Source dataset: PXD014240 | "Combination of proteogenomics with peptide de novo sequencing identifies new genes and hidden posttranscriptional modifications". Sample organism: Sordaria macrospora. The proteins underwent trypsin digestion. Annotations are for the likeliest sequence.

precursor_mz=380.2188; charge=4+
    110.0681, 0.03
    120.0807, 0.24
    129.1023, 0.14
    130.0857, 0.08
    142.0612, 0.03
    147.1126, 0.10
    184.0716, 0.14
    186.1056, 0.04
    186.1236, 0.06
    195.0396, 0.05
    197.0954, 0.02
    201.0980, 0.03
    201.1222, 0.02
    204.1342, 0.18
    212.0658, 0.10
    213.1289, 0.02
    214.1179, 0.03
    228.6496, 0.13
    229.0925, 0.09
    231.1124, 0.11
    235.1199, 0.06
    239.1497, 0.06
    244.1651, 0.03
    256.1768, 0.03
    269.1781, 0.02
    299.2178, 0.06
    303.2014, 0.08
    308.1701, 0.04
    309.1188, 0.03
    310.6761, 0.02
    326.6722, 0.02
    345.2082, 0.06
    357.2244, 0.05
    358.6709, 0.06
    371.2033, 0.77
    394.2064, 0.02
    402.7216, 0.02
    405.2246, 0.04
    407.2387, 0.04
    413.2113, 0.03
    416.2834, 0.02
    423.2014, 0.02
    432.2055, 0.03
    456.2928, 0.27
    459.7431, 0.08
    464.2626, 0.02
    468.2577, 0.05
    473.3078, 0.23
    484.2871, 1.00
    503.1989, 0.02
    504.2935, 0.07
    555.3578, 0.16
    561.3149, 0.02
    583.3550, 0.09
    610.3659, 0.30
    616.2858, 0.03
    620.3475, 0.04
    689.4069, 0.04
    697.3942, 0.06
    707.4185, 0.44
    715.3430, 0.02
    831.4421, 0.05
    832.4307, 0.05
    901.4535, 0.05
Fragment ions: 120.0807 -> b2-NH3^2 | 129.1023 -> y1-H2O | 130.0857 -> y1-NH3 | 147.1126 -> y1 | 186.1056 -> b3^2 | 186.1236 -> y2-H2O | 201.0980 -> internal NN-CO | 204.1342 -> y2 | 214.1179 -> internal VN | 229.0925 -> internal NN | 235.1199 -> internal PH | 239.1497 -> b2-NH3 | 256.1768 -> b2 | 303.2014 -> y3 | 308.1701 -> internal HGL | 371.2033 -> b3 | 402.7216 -> y8-NH3^2 | 405.2246 -> internal PHGL | 407.2387 -> internal HGLV | 416.2834 -> y4 | 456.2928 -> a4 | 459.7431 -> y9-NH3^2 | 468.2577 -> y9^2 | 473.3078 -> y5 | 484.2871 -> b4 | 504.2935 -> internal PHGLV | 555.3578 -> a5 | 561.3149 -> internal PHGLVG | 583.3550 -> b5 | 610.3659 -> y6 | 697.3942 -> b6 | 707.4185 -> y7
Proposed sequence: VRDLVNNPHGLVGK - firm
PTMs: none | Formula: C66H112N22O19 | Theoretical neutral mass: 1516.8474 Da | Bond coverage: 12 of 13 | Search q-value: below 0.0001 | From protein: Piwi domain-containing protein (SMACR_08605, A0A8S8ZP79) | Location: 881-894 | Neutral mass: 1516.846 Da